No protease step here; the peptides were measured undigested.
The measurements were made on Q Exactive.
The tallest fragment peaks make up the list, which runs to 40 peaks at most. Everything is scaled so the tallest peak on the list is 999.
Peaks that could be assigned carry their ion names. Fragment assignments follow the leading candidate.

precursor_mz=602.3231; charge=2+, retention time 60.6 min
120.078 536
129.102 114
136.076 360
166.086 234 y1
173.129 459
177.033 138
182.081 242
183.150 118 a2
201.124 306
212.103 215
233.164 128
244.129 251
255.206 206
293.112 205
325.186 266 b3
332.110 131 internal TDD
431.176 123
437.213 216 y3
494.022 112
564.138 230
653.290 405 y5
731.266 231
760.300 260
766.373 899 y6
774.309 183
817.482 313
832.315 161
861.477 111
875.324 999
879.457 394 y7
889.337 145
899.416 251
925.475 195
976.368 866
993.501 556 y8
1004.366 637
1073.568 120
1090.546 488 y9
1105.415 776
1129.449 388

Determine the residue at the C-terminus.
F, phenylalanine.

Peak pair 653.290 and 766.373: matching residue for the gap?
With a residue mass of 113.084, leucine or isoleucine (L/I) matches the gap of 113.083.

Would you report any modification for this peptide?
No reportable modification.

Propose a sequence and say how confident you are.
LPNILTDDRF, 0.99